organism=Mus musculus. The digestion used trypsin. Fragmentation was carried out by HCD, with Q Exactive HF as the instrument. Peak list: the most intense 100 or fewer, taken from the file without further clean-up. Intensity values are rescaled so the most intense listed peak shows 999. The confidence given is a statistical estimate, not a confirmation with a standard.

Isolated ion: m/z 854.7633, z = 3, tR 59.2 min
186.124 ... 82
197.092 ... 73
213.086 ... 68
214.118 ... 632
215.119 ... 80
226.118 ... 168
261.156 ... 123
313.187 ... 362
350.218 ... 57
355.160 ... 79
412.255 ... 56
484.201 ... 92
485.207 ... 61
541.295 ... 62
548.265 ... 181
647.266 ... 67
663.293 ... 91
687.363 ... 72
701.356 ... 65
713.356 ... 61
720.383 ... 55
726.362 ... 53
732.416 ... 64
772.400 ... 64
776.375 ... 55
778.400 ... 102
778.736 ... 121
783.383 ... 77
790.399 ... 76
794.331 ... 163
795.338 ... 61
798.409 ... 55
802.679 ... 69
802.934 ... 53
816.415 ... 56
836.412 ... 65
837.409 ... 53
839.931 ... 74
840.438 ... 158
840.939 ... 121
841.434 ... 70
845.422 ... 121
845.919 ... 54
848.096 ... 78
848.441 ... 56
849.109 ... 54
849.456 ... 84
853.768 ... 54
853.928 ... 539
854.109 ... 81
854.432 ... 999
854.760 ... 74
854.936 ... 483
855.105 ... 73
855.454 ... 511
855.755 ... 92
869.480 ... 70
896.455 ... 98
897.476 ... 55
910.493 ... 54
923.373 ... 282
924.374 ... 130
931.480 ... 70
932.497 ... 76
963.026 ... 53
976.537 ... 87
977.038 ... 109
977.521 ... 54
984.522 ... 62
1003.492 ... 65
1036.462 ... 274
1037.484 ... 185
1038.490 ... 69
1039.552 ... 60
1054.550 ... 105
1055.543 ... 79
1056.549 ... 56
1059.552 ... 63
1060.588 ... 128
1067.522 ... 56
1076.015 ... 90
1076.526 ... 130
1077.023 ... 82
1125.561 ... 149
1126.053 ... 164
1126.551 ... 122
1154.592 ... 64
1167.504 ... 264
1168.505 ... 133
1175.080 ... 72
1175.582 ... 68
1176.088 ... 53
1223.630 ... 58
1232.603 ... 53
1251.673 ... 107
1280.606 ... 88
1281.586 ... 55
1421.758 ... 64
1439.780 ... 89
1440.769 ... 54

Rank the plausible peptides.
VNVVEQEKIDKLMIEMDGTENK (very high, 99%)

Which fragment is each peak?
m/z 186.124: a2
m/z 197.092: b2-NH3
m/z 214.118: b2
m/z 215.119: b2 M+1
m/z 261.156: y2
m/z 313.187: b3
m/z 412.255: b4
m/z 541.295: b5
m/z 548.265: y5
m/z 663.293: y6
m/z 794.331: y7
m/z 795.338: y7 M+1
m/z 798.409: b7
m/z 854.760: precursor^3
m/z 923.373: y8
m/z 924.374: y8 M+1
m/z 1036.462: y9
m/z 1067.522: y18-NH3^2
m/z 1076.015: y18^2
m/z 1076.526: y18^2 M+1
m/z 1077.023: y18^2 M+2
m/z 1125.561: y19^2
m/z 1126.053: y19^2 M+1
m/z 1126.551: y19^2 M+2
m/z 1154.592: b10
m/z 1167.504: y10
m/z 1168.505: y10 M+1
m/z 1175.080: y20^2
m/z 1175.582: y20^2 M+1
m/z 1176.088: y20^2 M+2
m/z 1280.606: y11

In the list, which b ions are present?
b2, b3, b4, b5, b7 and b10.

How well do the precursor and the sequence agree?
The calculated value is m/z 854.7645, and the resulting error is -1.4 ppm.

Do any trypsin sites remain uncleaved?
2 in total, after K8 and K11.